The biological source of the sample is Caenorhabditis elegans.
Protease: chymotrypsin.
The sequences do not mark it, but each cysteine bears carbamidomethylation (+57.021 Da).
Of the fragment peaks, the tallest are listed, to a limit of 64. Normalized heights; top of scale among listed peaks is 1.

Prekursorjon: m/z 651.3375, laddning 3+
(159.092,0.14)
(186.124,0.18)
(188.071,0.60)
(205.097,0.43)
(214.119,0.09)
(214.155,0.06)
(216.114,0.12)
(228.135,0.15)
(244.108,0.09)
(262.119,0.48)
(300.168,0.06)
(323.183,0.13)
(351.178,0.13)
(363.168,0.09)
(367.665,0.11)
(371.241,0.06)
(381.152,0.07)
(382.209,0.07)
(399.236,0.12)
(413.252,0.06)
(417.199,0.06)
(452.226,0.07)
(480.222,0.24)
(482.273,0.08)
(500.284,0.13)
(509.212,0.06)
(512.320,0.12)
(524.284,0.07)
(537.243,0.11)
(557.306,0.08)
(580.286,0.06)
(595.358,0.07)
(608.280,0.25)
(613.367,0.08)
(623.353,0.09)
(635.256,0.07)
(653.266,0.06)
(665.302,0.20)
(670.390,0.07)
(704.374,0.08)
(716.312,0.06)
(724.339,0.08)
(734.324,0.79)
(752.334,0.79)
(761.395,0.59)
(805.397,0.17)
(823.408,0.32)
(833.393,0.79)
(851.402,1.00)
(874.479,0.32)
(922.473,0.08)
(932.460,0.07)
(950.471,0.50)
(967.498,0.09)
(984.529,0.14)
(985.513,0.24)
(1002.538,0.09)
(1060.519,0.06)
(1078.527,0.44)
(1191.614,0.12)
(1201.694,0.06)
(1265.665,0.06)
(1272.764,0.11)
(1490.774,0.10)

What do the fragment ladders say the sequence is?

Neutral mass 1950.991 Da (precursor m/z 651.3375, 3+).

y ladder from the C-terminus, baseline water + proton = 19.018:
y1 205.097: +186.079 = W
y2 262.119: +57.022 = G
y3 363.168: +101.049 = T
y? 704.374: +341.206 = a stretch of undetermined residues
y? 761.395: +57.021 = G
y? 874.479: +113.084 = L/I
y? 1002.538: +128.059 = Q
Remainder from the last y ion to MH+: 949.46 = a stretch of undetermined residues

b ions read from the N-terminal end; the starting point is a proton (1.007):
b? 214.119: +213.112 = a gap that fits G + R, or N + V (order open)
b? 351.178: +137.059 = H
b? 480.222: +129.044 = E
b? 537.243: +57.021 = G
b? 608.280: +71.037 = A
b? 665.302: +57.022 = G
b? 752.334: +87.032 = S
b? 851.402: +99.068 = V
b? 950.471: +99.069 = V
b? 1078.527: +128.056 = Q
b? 1191.614: +113.087 = L/I
b? 1490.774: +299.160 = a gap that fits L/I + W (order open)

From b 1490.774, y 704.374 and the neutral mass: 242.14 = a gap that fits E + L/I, or K + N (order open)
From b 1490.774, y 363.168 and the neutral mass: 99.06 = V

That gives [gap 213.112]HEGAGSVVQLG[gap 242.14]VTGW; these steps do not settle the rest. L stands for leucine or isoleucine, which have the same mass.

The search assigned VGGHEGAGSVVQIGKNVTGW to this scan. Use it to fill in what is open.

- VGG: calculated 213.111, observed 213.112
- KN: calculated 242.138, observed 242.14
Whole peptide: calculated 1950.991 Da, measured 1950.991.

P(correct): 99%
What each peak is:
- y1, 205.097
- y2, 262.119
- y3, 363.168
- y6, 704.374
- y7, 761.395
- y8, 874.479
- y9, 1002.538
- b3, 214.119
- b4, 351.178
- b5, 480.222
- b6, 537.243
- b7, 608.280
- b8, 665.302
- b9, 752.334
- b10, 851.402
- b11, 950.471
- b12, 1078.527
- b13, 1191.614
- b16, 1490.774
- y2-H2O, 244.108
- y9-H2O, 984.529
- y9-NH3, 985.513
- b9-H2O, 734.324
- b9-H2O²⁺, 367.665
- b10-H2O, 833.393
- b10-H2O²⁺, 417.199
- b11-H2O, 932.460
- b12-H2O, 1060.519
- a3, 186.124
- a4, 323.183
- a5, 452.226
- a7, 580.286
- a9, 724.339
- a10, 823.408
- a11, 922.473
- VQ internal, 228.135
- GKN internal, 300.168
- GGHE internal, 381.152
- GKNV internal, 399.236
- IGKN internal, 413.252
- immonium W, 159.092